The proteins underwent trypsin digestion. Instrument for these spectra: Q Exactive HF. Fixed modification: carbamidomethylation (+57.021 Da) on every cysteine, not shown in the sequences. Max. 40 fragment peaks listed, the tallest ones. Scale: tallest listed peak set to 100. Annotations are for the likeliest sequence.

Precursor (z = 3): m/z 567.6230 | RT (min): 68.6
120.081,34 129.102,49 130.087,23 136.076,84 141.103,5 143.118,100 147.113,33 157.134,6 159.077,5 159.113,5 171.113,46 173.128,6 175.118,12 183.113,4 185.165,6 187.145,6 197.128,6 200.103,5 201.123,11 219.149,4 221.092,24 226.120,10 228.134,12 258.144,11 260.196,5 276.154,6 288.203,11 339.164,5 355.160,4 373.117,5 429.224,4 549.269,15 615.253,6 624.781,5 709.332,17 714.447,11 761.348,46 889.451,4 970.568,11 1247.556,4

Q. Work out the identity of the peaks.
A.
147.113	y(1) +K
276.154	y(2) +E
549.269	y(4) +CI
761.348	y(6) +PD
889.451	y(7) +K
1247.556	y(10) +EDN
709.332	y(12)^2 +GI
171.113	b(2) +GI
129.102	y(1)-18
130.087	y(1)-17
258.144	y(2)-18
143.118	a(2)
373.117	internal-PDC

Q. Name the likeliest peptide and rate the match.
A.
1) GILGIEDNKPDCIEK 99%

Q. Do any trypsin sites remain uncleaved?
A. Zero.

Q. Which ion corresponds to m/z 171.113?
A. m/z 171.113, ion b(2), the first 2 residues (GI), charge 1+.